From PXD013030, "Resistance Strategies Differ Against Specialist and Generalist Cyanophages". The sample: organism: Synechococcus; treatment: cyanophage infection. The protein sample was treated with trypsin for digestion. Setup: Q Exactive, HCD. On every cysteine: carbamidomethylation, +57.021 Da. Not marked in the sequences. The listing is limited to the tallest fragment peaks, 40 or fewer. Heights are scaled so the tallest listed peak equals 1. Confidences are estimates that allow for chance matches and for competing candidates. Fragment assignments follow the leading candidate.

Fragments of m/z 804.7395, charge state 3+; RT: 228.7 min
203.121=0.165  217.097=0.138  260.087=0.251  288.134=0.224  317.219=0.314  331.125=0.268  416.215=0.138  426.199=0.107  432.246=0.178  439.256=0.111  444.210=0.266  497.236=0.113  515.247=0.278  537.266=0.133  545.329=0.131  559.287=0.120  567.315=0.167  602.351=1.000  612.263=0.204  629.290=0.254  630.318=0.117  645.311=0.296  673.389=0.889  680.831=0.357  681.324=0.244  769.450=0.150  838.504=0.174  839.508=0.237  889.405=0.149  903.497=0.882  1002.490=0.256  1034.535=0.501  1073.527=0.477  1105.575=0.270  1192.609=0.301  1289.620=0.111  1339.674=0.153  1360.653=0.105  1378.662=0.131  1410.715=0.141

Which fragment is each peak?
317.22	y3
432.25	y4
545.33	y5
602.35	y6
673.39	y7
903.50	y9
1034.54	y10
1105.58	y11
1192.61	y12
1339.67	y13
1410.72	y14
260.09	b3
331.13	b4
444.21	b5
515.25	b6
629.29	b7
889.41	b9
1002.49	b10
1073.53	b11
1378.66	b14
426.20	b5-H2O
497.24	b6-H2O
612.26	b7-NH3
1289.62	b13-H2O
1360.65	b14-H2O
416.22	a5

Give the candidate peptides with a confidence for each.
{"SGDALANPYLAFSAMVMAGLDGIK": 0.99}

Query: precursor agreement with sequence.
+4.2 ppm, based on a calculated m/z of 804.7361.

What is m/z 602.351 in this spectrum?
At m/z 602.351: y6, corresponding to the last 6 residues (GLDGIK), charge 1+.

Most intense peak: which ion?
What appears at m/z 602.351 is y6, namely the last 6 residues (GLDGIK), charge 1+.

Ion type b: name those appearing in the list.
b3, b4, b5, b6, b7, b9, b10, b11 and b14.